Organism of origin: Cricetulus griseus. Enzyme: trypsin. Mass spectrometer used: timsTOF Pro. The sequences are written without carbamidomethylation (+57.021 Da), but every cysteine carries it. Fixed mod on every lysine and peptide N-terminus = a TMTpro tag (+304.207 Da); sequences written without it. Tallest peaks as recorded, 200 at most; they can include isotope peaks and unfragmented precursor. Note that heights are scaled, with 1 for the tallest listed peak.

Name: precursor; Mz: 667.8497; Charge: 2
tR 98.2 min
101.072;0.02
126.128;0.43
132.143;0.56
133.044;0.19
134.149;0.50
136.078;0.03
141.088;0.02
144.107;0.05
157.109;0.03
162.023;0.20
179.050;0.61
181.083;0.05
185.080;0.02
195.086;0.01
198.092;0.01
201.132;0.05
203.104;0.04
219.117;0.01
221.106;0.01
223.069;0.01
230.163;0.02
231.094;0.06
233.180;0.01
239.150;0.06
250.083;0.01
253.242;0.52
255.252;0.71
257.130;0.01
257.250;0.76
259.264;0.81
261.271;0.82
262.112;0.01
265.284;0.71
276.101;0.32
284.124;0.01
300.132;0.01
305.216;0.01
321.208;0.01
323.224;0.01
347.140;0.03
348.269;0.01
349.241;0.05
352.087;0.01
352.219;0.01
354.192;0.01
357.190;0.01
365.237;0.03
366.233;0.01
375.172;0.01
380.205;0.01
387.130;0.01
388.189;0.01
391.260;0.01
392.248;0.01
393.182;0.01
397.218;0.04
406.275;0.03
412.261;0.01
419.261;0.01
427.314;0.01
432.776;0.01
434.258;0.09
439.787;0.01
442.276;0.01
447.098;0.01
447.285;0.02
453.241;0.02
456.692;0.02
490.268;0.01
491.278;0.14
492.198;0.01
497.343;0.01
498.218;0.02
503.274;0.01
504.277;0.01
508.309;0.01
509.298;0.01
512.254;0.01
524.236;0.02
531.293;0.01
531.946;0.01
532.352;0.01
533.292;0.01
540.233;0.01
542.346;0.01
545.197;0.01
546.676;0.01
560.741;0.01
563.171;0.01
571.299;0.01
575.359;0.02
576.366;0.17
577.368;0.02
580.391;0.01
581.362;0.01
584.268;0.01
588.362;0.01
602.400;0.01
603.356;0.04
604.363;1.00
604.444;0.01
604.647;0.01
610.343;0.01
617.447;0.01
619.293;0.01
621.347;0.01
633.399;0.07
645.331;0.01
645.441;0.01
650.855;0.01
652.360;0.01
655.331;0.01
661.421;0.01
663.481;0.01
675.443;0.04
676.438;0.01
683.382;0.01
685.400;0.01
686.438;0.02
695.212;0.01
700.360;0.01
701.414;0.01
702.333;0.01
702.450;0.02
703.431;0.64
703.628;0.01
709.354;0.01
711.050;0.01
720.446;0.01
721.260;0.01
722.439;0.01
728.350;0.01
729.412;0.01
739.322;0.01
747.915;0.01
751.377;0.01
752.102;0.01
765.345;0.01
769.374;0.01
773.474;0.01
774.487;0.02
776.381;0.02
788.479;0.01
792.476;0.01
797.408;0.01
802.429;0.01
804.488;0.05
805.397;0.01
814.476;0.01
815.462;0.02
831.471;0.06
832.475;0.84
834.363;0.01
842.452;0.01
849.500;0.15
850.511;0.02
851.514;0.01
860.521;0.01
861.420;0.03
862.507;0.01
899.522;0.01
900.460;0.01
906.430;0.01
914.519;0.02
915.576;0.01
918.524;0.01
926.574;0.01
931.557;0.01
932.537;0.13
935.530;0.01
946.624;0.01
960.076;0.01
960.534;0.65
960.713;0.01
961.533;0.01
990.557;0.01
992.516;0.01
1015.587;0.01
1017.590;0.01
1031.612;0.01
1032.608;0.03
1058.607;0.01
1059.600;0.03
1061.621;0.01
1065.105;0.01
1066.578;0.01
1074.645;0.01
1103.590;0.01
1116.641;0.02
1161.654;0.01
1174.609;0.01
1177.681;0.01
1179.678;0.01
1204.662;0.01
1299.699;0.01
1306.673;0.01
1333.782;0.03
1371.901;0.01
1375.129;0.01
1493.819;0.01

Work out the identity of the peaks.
{"179.050": "y1 +C", "276.101": "y2 +P", "375.172": "y3 +V", "434.258": "b1 +E", "491.278": "b2 +G", "604.363": "b3 +I", "703.431": "b4 +V", "832.475": "b5 +E", "960.534": "b6 +Q", "1059.600": "b7 +V", "576.366": "a3", "932.537": "a6", "1031.612": "a7", "101.072": "imm(Q)", "133.044": "imm(C(cam))", "305.216": "whole tag", "126.128": "reporter", "132.143": "reporter", "134.149": "reporter", "577.368": "a3 isotope", "961.533": "b6 isotope"}

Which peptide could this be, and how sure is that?
EGIVEQVPC
Match confidence: 99%
Alternative assignments: none